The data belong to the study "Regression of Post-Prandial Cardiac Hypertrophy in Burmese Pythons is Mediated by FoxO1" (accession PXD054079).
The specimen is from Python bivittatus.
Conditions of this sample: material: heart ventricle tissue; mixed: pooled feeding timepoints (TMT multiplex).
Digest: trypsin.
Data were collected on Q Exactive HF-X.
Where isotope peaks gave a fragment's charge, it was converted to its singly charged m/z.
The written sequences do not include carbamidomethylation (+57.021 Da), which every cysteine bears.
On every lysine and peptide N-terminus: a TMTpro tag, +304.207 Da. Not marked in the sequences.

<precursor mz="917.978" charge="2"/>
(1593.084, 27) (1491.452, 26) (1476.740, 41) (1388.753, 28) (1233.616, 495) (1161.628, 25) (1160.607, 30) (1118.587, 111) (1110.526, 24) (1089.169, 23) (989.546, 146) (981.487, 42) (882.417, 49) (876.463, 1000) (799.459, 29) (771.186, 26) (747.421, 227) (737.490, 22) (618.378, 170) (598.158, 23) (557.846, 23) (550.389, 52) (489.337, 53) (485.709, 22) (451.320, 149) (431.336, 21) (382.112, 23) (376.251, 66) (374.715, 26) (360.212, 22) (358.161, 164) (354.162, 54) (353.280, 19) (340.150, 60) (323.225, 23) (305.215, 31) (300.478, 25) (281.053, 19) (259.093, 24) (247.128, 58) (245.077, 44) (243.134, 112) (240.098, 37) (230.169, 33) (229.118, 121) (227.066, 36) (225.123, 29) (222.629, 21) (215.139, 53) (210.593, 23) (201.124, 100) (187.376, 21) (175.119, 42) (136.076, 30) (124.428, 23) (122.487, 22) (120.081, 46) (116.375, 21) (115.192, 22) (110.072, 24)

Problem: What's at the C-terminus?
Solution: Leucine or isoleucine, symbol L/I.

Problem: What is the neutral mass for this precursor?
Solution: Applying (m/z − 1.00728) × 2 yields 1833.941 Da.

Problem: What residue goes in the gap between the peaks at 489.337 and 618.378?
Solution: That is a gap of 129.041, so it matches glutamate (E) (residue mass 129.043).

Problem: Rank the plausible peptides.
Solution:
1. ALEEELEDLELDL 99%

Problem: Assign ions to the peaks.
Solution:
| m/z | ion |
|---|---|
| 215.139 | int(LE-CO) |
| 225.123 | int(LE-H2O) |
| 227.066 | int(ED-H2O) |
| 229.118 | y2-H2O |
| 243.134 | int(LE) |
| 245.077 | int(ED) |
| 247.128 | y2 |
| 259.093 | int(EE) |
| 305.215 | intact tag |
| 340.150 | int(LED-H2O) |
| 358.161 | int(LED) |
| 360.212 | y3 |
| 376.251 | b1 |
| 489.337 | b2 |
| 618.378 | b3 |
| 747.421 | b4 |
| 876.463 | b5 |
| 989.546 | b6 |
| 1118.587 | b7 |
| 1233.616 | b8 |